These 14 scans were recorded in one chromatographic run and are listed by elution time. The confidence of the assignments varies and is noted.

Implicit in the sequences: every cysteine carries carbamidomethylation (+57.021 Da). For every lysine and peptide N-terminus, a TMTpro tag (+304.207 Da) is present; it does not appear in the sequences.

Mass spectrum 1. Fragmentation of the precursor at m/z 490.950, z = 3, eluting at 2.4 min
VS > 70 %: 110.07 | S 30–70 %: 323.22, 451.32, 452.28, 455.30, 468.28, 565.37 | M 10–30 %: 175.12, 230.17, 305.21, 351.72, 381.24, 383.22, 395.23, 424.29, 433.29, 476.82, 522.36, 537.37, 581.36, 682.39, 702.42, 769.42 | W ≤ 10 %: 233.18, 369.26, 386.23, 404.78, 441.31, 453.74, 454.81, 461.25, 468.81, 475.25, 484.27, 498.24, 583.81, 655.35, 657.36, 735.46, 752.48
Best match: FIHSCAK 0.99
Observed mass: 1469.828 Da
Peaks accounted for:
y(1)	451.32
y(2)	522.36
y(3)	682.39
y(4)	769.42
y(5)²⁺	453.74
b(1)	452.28
b(2)	565.37
b(3)	702.42
b(3)²⁺	351.72
b(4)²⁺	395.23
b(5)²⁺	475.25
b(4)-H2O²⁺	386.23
a(1)	424.29
a(2)	537.37
imm(H)	110.07
intact tag	305.21

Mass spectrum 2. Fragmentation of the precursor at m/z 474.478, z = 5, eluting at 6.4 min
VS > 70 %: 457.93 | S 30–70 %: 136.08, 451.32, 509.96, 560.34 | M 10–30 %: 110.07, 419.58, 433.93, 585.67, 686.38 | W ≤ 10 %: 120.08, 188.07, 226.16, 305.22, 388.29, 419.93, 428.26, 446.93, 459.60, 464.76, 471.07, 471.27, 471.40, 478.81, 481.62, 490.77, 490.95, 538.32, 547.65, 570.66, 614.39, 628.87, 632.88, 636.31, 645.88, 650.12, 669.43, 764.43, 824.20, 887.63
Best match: RPAILTYHDVGLNYK 0.98
Observed mass: 2367.354 Da
Peaks accounted for:
y(1)	451.32
y(1)²⁺	226.16
y(2)	614.39
b(6)²⁺	478.81
b(7)²⁺	560.34
b(8)²⁺	628.87
b(8)³⁺	419.58
b(9)²⁺	686.38
b(9)³⁺	457.93
b(10)³⁺	490.95
b(11)²⁺	764.43
b(11)³⁺	509.96
b(12)³⁺	547.65
b(13)³⁺	585.67
precursor-NH3⁵⁺	471.07
imm(H)	110.07
imm(Y)	136.08
intact tag	305.22
precursor-NH3⁵⁺ iso1	471.27

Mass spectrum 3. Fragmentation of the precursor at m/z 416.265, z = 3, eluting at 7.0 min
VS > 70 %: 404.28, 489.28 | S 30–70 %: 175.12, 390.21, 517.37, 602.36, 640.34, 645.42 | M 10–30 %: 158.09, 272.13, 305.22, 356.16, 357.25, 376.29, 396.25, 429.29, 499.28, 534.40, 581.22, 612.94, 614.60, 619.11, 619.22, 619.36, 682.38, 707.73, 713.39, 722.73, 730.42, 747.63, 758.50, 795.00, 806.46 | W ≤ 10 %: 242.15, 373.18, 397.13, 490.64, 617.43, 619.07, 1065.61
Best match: VLQIVTNR 0.99
Observed mass: 1245.773 Da
Peaks accounted for:
y(1)	175.12
y(3)	390.21
y(4)	489.28
y(5)	602.36
y(6)	730.42
b(1)	404.28
b(2)	517.37
b(3)	645.42
b(4)	758.50
y(1)-NH3	158.09
y(2)-NH3	272.13
y(3)-NH3	373.18
y(6)-NH3	713.39
a(1)	376.29
a(3)	617.43
internal LQ	242.15
intact tag	305.22

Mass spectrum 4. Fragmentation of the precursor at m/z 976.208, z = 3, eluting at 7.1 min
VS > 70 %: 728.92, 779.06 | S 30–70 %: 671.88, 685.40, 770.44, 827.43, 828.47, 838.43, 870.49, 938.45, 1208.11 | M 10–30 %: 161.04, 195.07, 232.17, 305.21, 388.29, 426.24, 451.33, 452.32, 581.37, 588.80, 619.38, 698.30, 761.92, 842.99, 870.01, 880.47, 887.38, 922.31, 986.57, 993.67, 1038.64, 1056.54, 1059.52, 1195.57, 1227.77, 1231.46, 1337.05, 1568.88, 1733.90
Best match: KGGGISFNSTVTLTQCSEK 0.90
Observed mass: 2925.602 Da
Peaks accounted for:
y(1)	451.33
y(4)	827.43
y(6)	1056.54
b(8)²⁺	685.40
b(9)²⁺	728.92
b(14)²⁺	986.57
y(5)-NH3	938.45
b(7)-H2O²⁺	619.38
b(10)-H2O²⁺	770.44
b(12)-H2O²⁺	870.49
intact tag	305.21

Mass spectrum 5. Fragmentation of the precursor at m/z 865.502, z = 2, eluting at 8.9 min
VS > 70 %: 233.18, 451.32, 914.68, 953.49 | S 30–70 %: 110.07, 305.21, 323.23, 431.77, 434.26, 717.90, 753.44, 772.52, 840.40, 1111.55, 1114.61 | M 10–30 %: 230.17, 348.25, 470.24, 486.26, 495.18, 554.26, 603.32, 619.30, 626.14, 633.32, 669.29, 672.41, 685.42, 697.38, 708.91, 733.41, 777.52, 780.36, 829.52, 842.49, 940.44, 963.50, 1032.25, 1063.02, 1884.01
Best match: EYQDLLNVK 0.98
Observed mass: 1728.989 Da
Peaks accounted for:
y(1)	451.32
y(4)	777.52
b(1)	434.26
b(4)	840.40
b(5)	953.49
a(3)	697.38
intact tag	305.21

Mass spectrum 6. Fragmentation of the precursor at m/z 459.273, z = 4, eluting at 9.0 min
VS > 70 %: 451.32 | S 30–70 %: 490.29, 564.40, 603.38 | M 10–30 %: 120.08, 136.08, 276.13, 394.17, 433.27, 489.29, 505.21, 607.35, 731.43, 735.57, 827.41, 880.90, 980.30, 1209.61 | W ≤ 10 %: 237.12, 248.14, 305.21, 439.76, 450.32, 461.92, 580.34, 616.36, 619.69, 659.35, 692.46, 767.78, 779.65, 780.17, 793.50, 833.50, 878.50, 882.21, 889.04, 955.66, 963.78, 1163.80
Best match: QGIQFYTQLK 0.99
Observed mass: 1833.063 Da
Peaks accounted for:
y(1)	451.32
y(2)	564.40
y(3)	692.46
y(4)	793.50
y(7)²⁺	616.36
b(1)	433.27
b(2)	490.29
b(3)	603.38
b(4)	731.43
b(5)	878.50
y(7)-H2O²⁺	607.35
internal QF-CO	248.14
internal QF	276.13
imm(F)	120.08
imm(Y)	136.08
intact tag	305.21

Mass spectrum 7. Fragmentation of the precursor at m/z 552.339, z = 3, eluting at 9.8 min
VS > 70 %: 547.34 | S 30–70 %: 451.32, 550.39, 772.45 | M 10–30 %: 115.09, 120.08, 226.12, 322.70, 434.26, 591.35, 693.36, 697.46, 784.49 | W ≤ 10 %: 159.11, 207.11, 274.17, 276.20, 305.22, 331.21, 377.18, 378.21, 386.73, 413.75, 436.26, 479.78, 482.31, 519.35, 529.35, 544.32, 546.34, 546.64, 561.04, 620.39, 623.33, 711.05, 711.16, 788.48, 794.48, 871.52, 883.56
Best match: ELPQVSFVK 0.99
Observed mass: 1653.995 Da
Peaks accounted for:
y(1)	451.32
y(2)	550.39
y(3)	697.46
y(4)	784.49
y(5)	883.56
b(1)	434.26
b(2)	547.34
b(4)	772.45
b(5)	871.52
a(2)	519.35
precursor-H2O³⁺	546.34
internal PQ	226.12
imm(F)	120.08
intact tag	305.22

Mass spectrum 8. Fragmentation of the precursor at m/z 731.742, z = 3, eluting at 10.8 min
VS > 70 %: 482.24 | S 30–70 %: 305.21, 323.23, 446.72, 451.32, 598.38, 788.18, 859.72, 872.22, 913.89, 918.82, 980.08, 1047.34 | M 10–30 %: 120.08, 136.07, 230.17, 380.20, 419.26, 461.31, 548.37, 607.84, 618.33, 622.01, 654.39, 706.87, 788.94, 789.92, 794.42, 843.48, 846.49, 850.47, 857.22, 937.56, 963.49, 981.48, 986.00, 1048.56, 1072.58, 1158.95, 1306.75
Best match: NSQSGNALTAYALFK 0.90
Observed mass: 2192.204 Da
Peaks accounted for:
y(1)	451.32
y(2)	598.38
b(1)	419.26
b(7)	963.49
imm(F)	120.08
imm(Y)	136.07
intact tag	305.21

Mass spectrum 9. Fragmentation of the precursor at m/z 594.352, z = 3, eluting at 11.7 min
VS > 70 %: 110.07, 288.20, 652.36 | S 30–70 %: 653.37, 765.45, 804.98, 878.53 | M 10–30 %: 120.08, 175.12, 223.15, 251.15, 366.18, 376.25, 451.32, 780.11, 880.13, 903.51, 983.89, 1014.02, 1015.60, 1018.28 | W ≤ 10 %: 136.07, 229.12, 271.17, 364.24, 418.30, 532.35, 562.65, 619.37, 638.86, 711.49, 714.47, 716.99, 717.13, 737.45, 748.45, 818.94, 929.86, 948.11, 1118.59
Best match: AFELLHLHLDLR 0.99
Observed mass: 1780.034 Da
Peaks accounted for:
y(1)	175.12
y(2)	288.20
y(5)	653.37
y(7)	903.51
b(1)	376.25
b(3)	652.36
b(4)	765.45
b(5)	878.53
b(6)	1015.60
y(2)-NH3	271.17
y(6)-H2O	748.45
a(4)	737.45
internal LH-CO	223.15
internal LH	251.15
internal HLD	366.18
imm(H)	110.07
imm(F)	120.08

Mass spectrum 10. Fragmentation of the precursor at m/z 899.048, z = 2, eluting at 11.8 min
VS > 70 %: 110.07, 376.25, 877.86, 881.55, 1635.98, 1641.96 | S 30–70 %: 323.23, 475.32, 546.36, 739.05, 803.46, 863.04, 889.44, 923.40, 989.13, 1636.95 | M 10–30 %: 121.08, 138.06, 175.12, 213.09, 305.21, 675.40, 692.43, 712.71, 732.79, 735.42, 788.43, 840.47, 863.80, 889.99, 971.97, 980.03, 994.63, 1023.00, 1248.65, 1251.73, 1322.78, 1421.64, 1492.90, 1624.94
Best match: AVAEQIPLLVQGVR 0.99
Observed mass: 1796.081 Da
Peaks accounted for:
y(1)	175.12
y(8)	881.55
y(9)	994.63
y(11)	1251.73
y(12)	1322.78
b(1)	376.25
b(2)	475.32
b(3)	546.36
b(4)	675.40
b(5)	803.46
intact tag	305.21

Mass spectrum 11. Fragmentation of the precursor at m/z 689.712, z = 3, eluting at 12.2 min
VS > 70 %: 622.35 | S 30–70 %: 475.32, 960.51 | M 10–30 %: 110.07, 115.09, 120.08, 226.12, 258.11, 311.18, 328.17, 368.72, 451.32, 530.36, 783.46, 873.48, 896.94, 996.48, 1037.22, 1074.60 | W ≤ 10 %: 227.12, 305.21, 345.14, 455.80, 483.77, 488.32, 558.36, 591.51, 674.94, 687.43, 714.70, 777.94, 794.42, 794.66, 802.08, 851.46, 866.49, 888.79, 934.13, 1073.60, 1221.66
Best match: LGM[Oxidation]PQFLSGEAQSLLR 0.90
Observed mass: 2066.114 Da
Peaks accounted for:
y(4)	488.32
y(6)	687.43
y(8)	873.48
y(9)	960.51
y(10)	1073.60
b(2)	475.32
b(3)	622.35
b(3)-CH4SO	558.36
b(5)-CH4SO	783.46
internal PQ	226.12
internal GEA	258.11
internal SGEA	345.14
imm(F)	120.08
intact tag	305.21

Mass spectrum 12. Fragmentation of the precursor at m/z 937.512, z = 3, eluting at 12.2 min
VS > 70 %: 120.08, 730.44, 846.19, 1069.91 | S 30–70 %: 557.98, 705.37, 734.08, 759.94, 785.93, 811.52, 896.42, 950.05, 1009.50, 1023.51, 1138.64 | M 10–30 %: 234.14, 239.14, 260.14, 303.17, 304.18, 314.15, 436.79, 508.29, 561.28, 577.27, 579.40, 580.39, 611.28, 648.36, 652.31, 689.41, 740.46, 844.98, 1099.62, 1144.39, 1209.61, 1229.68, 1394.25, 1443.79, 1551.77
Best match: KYPYVEVNSILGIDSAYDR 0.90
Observed mass: 2809.514 Da
Peaks accounted for:
y(5)	611.28
y(8)	896.42
y(9)	1009.50
y(11)	1209.61
y(14)	1551.77
b(9)²⁺	844.98

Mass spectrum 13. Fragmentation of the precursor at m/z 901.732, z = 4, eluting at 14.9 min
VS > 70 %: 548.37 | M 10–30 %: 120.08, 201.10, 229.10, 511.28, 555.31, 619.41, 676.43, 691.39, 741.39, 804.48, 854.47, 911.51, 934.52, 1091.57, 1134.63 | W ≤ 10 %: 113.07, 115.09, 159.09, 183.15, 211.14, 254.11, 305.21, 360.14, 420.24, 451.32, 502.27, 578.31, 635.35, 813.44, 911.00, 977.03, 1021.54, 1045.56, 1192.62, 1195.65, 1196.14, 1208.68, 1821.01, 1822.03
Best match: SYWLSTTAPLPMMPVAEDEIKPYISR 0.60
Observed mass: 3602.899 Da
Peaks accounted for:
y(5)	635.35
y(13)	1821.01
y(13)²⁺	911.00
y(18)²⁺	1195.65
b(2)	555.31
b(3)	741.39
b(4)	854.47
imm(W)	159.09
intact tag	305.21
y(13)²⁺ iso1	911.51
y(13) iso1	1822.03

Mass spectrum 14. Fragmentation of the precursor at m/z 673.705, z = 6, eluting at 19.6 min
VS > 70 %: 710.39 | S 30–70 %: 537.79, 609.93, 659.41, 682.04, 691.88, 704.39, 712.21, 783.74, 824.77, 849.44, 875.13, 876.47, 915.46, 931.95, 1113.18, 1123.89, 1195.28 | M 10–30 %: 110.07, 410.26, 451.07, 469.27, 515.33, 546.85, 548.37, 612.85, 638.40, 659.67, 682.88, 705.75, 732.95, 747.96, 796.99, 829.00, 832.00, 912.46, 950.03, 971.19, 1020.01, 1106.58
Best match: KVADALTNAVAHVDDMPNALSALSDLHAHK 0.60
Observed mass: 4036.186 Da
Peaks accounted for:
y(3)	659.41
y(8)²⁺	612.85
y(10)²⁺	691.88
b(11)²⁺	832.00
b(15)³⁺	710.39
y(10)-H2O²⁺	682.88
imm(H)	110.07

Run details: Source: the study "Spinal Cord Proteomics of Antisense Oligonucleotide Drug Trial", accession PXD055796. Sample organism: Homo sapiens. Experimental condition: run type: fraction series; material: spinal cord tissue; extract: high-pH reversed-phase peptide fraction; fraction: 23. For digestion, trypsin was used. Which instrument and fragmentation? Orbitrap Astral and HCD.